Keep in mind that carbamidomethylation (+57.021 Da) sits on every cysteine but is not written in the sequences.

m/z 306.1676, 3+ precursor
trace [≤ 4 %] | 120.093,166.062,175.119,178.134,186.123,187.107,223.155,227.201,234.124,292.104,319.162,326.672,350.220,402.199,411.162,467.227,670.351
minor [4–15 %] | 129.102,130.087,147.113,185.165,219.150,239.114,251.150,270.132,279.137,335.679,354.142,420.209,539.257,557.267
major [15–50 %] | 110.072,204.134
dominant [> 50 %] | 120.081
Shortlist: {"FVLHTDGK": "confident, 99%"}
Mods: none
Molecular formula: C42H65N11O12
Theoretical neutral mass: 915.4814 Da
Matched intensity: 91%
Backbone bonds with an ion: 6 of 7
Source protein: Signal peptide, CUB and EGF-like domain-containing protein 3 (SCUBE3, Q8IX30)
Neutral mass: 915.481 Da
Fragment ions:
m/z 120.081: F immonium
m/z 204.134: y2
m/z 110.072: H immonium
m/z 279.137: y5++
m/z 129.102: y1-H2O
m/z 219.150: a2
m/z 251.150: int(LH)
m/z 420.209: y4
m/z 557.267: y5
m/z 270.132: y5-H2O++
m/z 354.142: int(HTD)
m/z 539.257: y5-H2O
m/z 147.113: y1
m/z 335.679: y6++
m/z 130.087: y1-NH3
m/z 239.114: int(HT)
m/z 319.162: y3
m/z 223.155: int(LH-CO)
m/z 186.123: y2-H2O
m/z 402.199: y4-H2O
m/z 350.220: int(VLH)
m/z 411.162: int(HTDG)
m/z 326.672: y6-H2O++
m/z 187.107: y2-NH3
m/z 467.227: int(LHTD)
m/z 670.351: y6

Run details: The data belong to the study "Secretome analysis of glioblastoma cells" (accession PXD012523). The sample material stems from Homo sapiens. Experimental condition: strain: LN308 glioblastoma cell line; material: conditioned medium (secretome); medium: serum-free DMEM; extract: ethanol-precipitated proteins, tryptic digest. Proteins were proteolysed with trypsin. Mass spectrometer: Q Exactive. Fragmentation method: HCD.